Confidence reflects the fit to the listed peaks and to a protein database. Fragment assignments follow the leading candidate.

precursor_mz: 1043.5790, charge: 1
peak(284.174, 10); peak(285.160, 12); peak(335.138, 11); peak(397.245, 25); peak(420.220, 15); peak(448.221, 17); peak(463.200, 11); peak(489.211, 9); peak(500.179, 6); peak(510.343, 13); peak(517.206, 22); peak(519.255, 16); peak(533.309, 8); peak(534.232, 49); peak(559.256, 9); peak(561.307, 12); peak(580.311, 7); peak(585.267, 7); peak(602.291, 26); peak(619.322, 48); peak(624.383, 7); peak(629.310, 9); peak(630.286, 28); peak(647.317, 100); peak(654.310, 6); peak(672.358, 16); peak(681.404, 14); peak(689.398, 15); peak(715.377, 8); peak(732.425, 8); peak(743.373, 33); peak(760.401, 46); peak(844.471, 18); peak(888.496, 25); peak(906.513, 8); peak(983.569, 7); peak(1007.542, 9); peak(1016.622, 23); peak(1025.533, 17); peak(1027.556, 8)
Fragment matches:
284.174 y2 +KH
510.343 y4 +IL
624.383 y5 +N
681.404 y6 +G
844.471 y7 +Y
534.232 b5
647.317 b6 +I
760.401 b7 +L
888.496 b8 +K
517.206 b5-NH3
629.310 b6-H2O
630.286 b6-NH3
743.373 b7-NH3
619.322 a6
285.160 GNI internal
335.138 YGN internal
448.221 YGNI internal
463.200 QYGN internal
Candidates:
  AQYGNILKH (prob. 0.99)
Modifications: none
Molecular formula: C47H74N14O13
Theoretical neutral mass: 1042.5560 Da
Precursor error: +15.1 ppm
Protein: Nucleoporin NUP35 (NUP35, Q8NFH5)
Order taken from the database: A1-Q2

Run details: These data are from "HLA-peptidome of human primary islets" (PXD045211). Sample organism: Homo sapiens. Sample details: material: pancreatic islets; clinical group: non-diabetic donor; treatment: none (untreated); extract: HLA class I-bound peptides (W6/32 immunoprecipitation). Prep note: protease digestion skipped. Measurements were performed with timsTOF SCP as the instrument.